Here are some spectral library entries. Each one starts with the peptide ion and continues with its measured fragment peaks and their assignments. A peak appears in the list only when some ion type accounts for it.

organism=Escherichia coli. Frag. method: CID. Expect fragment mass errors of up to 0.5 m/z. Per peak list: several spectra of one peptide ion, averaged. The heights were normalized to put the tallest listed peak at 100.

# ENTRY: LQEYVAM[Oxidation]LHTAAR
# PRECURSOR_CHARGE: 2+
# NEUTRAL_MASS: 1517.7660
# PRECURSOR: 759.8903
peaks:
242.2 -> 8 b2
418.2 -> 22 y4
506.2 -> 6 a4
534.2 -> 10 b4
537.2 -> 7 y5-H2O
555.2 -> 40 y5
556.3 -> 12 y5 M+1
605.3 -> 6 a5
630.2 -> 14 y11-H2O(2+)
633.3 -> 6 b5
639.3 -> 19 y11(2+)
668.4 -> 33 y6
669.5 -> 9 y6 M+1
694.5 -> 15 y12-H2O(2+)
703.4 -> 11 y12(2+)
815.5 -> 25 y7
816.4 -> 12 y7 M+1
851.4 -> 7 b7
868.4 -> 10 y8-H2O
886.4 -> 100 y8
887.4 -> 35 y8 M+1
964.5 -> 7 b8
985.4 -> 37 y9
986.4 -> 14 y9 M+1
1084.5 -> 8 b9-NH3
1101.4 -> 16 b9
1102.5 -> 7 b9 M+1
1148.4 -> 19 y10
1149.4 -> 11 y10 M+1
1202.5 -> 8 b10
1277.4 -> 36 y11
1278.5 -> 19 y11 M+1
1344.5 -> 6 b12
//
Confidence: very strong, 99%

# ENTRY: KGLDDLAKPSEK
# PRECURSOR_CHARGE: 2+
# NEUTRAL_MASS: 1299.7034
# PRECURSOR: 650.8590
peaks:
276.3 -> 7 y2
363.2 -> 4 y3
397.3 -> 4 b4-NH3
414.3 -> 16 b4
415.4 -> 4 b4 M+1
442.3 -> 19 y4-H2O
443.4 -> 5 y4-H2O M+1
460.2 -> 41 y4
461.3 -> 8 y4 M+1
501.9 -> 3 y9(2+)
511.3 -> 7 b5-H2O
529.3 -> 17 b5
530.3 -> 3 b5 M+1
578.1 -> 19 b11(2+) or y11-H2O(2+)
586.8 -> 79 y11(2+)
588.3 -> 12 y5
589.3 -> 4 y5 M+1
624.4 -> 7 b6-H2O
642.1 -> 100 p-H2O(2+)
695.3 -> 4 b7-H2O
713.3 -> 23 b7
714.4 -> 7 b7 M+1
754.4 -> 4 y7-H2O
772.5 -> 20 y7
773.5 -> 6 y7 M+1
841.5 -> 41 b8
842.5 -> 14 b8 M+1
869.5 -> 5 y8-H2O
887.5 -> 18 y8
888.5 -> 7 y8 M+1
1002.5 -> 5 y9
1003.5 -> 3 y9 M+1
1115.5 -> 3 y10
1154.6 -> 13 b11
1172.5 -> 13 y11
1173.7 -> 9 y11 M+1
//
Confidence: very strong, 99%

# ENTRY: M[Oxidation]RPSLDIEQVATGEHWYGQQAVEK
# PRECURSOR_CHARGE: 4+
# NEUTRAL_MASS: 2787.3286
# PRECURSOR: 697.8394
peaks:
479.8 -> 9 b8(2+)
543.8 -> 16 b9(2+)
593.4 -> 35 b10(2+)
629.0 -> 11 b11(2+)
716.5 -> 30 y12(2+) or b6
759.4 -> 5 y7
760.4 -> 3 y7 M+1
767.1 -> 28 y13(2+)
793.6 -> 10 y14-H2O(2+)
802.6 -> 100 y14(2+)
829.4 -> 9 b7
830.4 -> 3 b7 M+1
852.1 -> 25 y15(2+)
916.1 -> 21 y16(2+)
922.5 -> 3 y8
958.4 -> 4 b8
959.6 -> 3 b8 M+1
//
Confidence: very strong, 99%

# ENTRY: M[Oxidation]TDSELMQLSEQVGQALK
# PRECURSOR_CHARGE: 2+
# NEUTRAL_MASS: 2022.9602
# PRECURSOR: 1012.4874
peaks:
516.4 -> 37 y5
517.3 -> 14 y5 M+1
743.4 -> 14 y7
744.5 -> 8 y7 M+1
872.4 -> 34 y8
873.3 -> 12 y8 M+1
934.3 -> 6 b8-H2O
941.5 -> 11 y9-H2O
952.2 -> 10 b8
959.4 -> 100 y9
960.4 -> 48 y9 M+1
1047.3 -> 11 b9-H2O
1065.4 -> 33 b9
1066.4 -> 17 b9 M+1
1072.5 -> 48 y10
1152.5 -> 8 b10
1183.5 -> 17 y11-NH3
1184.5 -> 10 y11-NH3 M+1
1200.6 -> 42 y11
1331.6 -> 37 y12
1332.6 -> 28 y12 M+1
1392.5 -> 7 b12-NH3
1409.4 -> 7 b12
1410.6 -> 6 b12 M+1
1444.6 -> 12 y13
1490.5 -> 11 b13-H2O
1491.3 -> 9 b13-H2O M+1
1508.5 -> 27 b13
1509.5 -> 22 b13 M+1
1565.6 -> 19 b14
1693.6 -> 9 b15
1694.4 -> 9 b15 M+1
//
Confidence: very strong, 99%

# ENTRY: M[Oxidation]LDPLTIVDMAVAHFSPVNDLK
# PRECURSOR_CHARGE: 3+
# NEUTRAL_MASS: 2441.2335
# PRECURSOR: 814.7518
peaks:
261.2 -> 5 b2
376.2 -> 12 b3
377.2 -> 2 b3 M+1
586.4 -> 2 b5
878.5 -> 5 y16(2+)
879.4 -> 7 b16(2+)
919.4 -> 3 y8
929.2 -> 11 y17(2+)
1034.1 -> 77 y19(2+)
1034.8 -> 100 b19(2+)
1056.4 -> 3 y9
1091.8 -> 67 y20(2+)
//
Confidence: very strong, 99%

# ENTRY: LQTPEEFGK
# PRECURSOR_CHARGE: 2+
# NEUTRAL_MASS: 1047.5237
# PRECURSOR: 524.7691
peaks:
225.1 -> 4 b2-NH3
242.1 -> 9 b2
343.1 -> 5 b3
351.2 -> 2 y3
515.8 -> 100 p-H2O(2+)
706.3 -> 19 y6
707.4 -> 6 y6 M+1
807.3 -> 37 y7
808.4 -> 13 y7 M+1
//
Confidence: very strong, 98%